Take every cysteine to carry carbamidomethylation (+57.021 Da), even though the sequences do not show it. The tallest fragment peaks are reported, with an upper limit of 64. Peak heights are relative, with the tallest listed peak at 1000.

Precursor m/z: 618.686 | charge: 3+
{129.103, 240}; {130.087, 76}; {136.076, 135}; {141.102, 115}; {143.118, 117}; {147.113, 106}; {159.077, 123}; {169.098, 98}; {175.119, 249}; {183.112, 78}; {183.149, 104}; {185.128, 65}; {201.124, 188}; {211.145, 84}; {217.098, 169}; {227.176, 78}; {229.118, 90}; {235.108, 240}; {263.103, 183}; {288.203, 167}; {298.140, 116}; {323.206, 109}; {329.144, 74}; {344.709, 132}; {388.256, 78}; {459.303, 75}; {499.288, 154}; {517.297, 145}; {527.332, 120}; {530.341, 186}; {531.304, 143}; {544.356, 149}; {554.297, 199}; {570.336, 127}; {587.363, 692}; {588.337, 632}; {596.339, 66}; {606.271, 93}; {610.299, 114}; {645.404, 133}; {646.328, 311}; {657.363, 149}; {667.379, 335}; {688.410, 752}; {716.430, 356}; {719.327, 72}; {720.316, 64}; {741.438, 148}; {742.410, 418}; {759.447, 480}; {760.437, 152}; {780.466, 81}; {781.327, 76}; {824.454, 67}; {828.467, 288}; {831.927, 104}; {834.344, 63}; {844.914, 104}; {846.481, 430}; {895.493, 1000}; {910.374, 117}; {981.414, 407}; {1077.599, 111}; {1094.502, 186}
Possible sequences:
* APLSGQLLDISATGAK[+43.0058]LR | probable
Mods: carbamylation on K16; Bond coverage: 13 of 17
Assigned peaks: y1+ = 175.119 | y2+ = 288.203 | y3+ = 459.303 | y4+ = 530.341 | y5+ = 587.363 | y6+ = 688.410 | y6++ = 344.709 | y7+ = 759.447 | y8+ = 846.481 | b2+ = 169.098 | b6+ = 554.297 | b7+ = 667.379 | b8+ = 780.466 | b9+ = 895.493 | y5-NH3+ = 570.336 | y7-H2O+ = 741.438 | y8-H2O+ = 828.467 | b11-H2O+ = 1077.599 | a2+ = 141.102 | internal-SA = 159.077 | internal-LS-H2O = 183.112 | internal-PL-CO = 183.149 | internal-LS = 201.124 | internal-PL = 211.145 | internal-LL = 227.176 | internal-LD = 229.118 | internal-PLSGQL = 596.339

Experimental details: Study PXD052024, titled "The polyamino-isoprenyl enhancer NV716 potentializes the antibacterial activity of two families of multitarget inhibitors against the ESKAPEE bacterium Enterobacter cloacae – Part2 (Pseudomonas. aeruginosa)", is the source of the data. Source organism: Pseudomonas aeruginosa BWHPSA046. The sample: strain: PAO1; material: total cell lysate; extract: streptavidin enrichment of desthiobiotin-clicked proteins. Protease: trypsin. The instrument was Q Exactive Plus. Fragment m/z values are singly charged equivalents where a charge could be assigned, and as recorded otherwise.